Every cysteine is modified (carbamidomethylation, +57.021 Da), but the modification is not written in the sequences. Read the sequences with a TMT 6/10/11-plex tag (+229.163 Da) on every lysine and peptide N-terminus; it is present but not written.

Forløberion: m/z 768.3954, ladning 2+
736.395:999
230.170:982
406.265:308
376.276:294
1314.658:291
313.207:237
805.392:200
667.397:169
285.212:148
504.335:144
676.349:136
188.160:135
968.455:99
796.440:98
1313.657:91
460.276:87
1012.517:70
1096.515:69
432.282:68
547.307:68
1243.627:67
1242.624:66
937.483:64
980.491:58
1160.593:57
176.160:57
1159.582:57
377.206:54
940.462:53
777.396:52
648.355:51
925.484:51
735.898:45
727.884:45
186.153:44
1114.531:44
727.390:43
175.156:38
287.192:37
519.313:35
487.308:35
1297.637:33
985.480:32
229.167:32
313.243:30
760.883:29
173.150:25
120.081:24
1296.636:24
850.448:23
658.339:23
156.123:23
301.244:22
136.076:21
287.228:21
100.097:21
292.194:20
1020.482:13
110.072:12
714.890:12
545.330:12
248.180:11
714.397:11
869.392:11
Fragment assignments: 376.276 = y1, 504.335 = y2, 667.397 = y3, 796.440 = y4, 925.484 = y5, 1012.517 = y6, 1159.582 = y7, 377.206 = b1, 869.392 = b5, 487.308 = y2-17, 460.276 = b2-64, 547.307 = b3-64, 676.349 = b4-64, 805.392 = b5-64, 968.455 = b6-64, 1096.515 = b7-64, 736.395 = prec-64(2+), 120.081 = F immonium, 136.076 = Y immonium, 230.170 = tag ion, 1160.593 = y7 iso1
Best candidate: M(ox)FSEEYQK
How sure: 99%
Competing matches: n/a
Modifications: oxidation on M1
Elemental formula: C63[13C]8H108N12[15N]2O21S
Calculated monoisotopic mass: 1534.7743 Da
Mass error: +1.2 ppm
Backbone bonds with an ion: 7 of 7
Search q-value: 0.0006

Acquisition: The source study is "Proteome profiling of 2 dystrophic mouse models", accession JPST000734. The biological material was derived from Mus musculus. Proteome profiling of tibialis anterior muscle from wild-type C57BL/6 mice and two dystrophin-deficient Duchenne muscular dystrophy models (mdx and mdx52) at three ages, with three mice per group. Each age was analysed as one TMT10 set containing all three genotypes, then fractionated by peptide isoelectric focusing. Recorded for this sample: strain: C57BL/6 background; material: tibialis anterior muscle; health: mixed: healthy and Duchenne muscular dystrophy models; time: 16 weeks of age; multiplexed genotypes: wild type, mdx, mdx52 (3 mice each); fraction: IEF fraction 53. Proteins were cut into peptides with trypsin. The instrument in this experiment was Q Exactive; ions were fragmented by HCD.